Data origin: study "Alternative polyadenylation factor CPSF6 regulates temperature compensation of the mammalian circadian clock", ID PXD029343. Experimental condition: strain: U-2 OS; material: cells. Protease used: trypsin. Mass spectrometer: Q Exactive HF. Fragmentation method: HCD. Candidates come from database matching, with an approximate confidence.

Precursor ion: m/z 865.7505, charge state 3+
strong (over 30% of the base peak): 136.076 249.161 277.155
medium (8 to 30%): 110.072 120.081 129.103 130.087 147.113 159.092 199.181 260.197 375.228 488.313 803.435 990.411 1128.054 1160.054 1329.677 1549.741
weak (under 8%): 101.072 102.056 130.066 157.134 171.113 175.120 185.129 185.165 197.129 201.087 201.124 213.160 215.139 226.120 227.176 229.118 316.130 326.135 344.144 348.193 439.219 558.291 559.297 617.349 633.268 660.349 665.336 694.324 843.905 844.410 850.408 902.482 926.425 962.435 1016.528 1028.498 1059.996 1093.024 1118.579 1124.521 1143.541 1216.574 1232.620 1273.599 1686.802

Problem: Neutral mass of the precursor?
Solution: 2594.230 Da = 3 × (m/z − 1.00728).

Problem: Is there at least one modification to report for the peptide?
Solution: Yes - oxidation on M6.

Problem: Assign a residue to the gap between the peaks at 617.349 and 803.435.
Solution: The gap comes to 186.086. The residue that fits is tryptophan (W), residue mass 186.079.

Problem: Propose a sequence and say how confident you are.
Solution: YLAEWM[Oxidation]VHGYPSENVWELDLK, probability 0.99

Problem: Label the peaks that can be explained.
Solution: 136.076 imm Y, 249.161 a2, 277.155 b2, 1329.677 y11, 1160.054 y19(2+), 803.435 y6, 260.197 y2, 147.113 y1, 159.092 imm W, 1549.741 y13, 129.103 y1-H2O, 375.228 y3, 130.087 y1-NH3, 488.313 y4, 110.072 imm H, 1059.996 y17(2+), 844.410 precursor-CH4SO(3+), 617.349 y5, 102.056 imm E, 201.124 internal LD-CO, 348.193 b3, 1686.802 y14, 157.134 internal LA-CO, 843.905 y14(2+), 1124.521 y18(2+), 1016.528 y8, 665.336 y11(2+), 1216.574 y20(2+), 185.129 internal LA, 229.118 internal LD, 201.087 internal AE, 316.130 internal EW, 902.482 y7, 1232.620 y10